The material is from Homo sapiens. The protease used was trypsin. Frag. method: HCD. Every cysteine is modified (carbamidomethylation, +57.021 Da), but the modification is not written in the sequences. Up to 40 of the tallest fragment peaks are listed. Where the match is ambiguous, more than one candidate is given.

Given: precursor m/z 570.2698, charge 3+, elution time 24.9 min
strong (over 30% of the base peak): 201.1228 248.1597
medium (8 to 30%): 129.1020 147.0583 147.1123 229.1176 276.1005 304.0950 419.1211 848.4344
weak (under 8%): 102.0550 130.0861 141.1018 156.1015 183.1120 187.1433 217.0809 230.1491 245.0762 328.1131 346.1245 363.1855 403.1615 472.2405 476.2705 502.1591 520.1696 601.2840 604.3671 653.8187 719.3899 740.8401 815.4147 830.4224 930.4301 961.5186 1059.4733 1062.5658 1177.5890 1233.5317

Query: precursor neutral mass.
1707.788 Da, the result of (m/z minus 1.00728) times 3.

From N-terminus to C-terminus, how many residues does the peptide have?
Peptide length = 14 residues.

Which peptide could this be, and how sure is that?
* (+43.01)-DIMEDTIEDKLDTK 0.99

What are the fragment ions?
102.06  imm E
129.10  y1-H2O
130.09  y1-NH3
147.11  y1
230.15  y2-H2O
248.16  y2
328.11  int(EDT-H2O)
346.12  int(EDT)
363.19  y3
403.16  b3
472.24  int(DKLD)
476.27  y4
604.37  y5
653.82  y11²⁺
719.39  y6
830.42  y7-H2O
848.43  y7
961.52  y8
1062.57  y9
1177.59  y10
1233.53  b10

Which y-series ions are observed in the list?
y1, y2, y3, y4, y5, y6, y7, y8, y9, y10 and y11.

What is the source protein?
Syntaxin-binding protein 1 (STXBP1, P61764), residues 484 to 497.

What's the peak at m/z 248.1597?
Assignment for m/z 248.1597: y2, i.e. the last 2 residues (TK), charge 1+.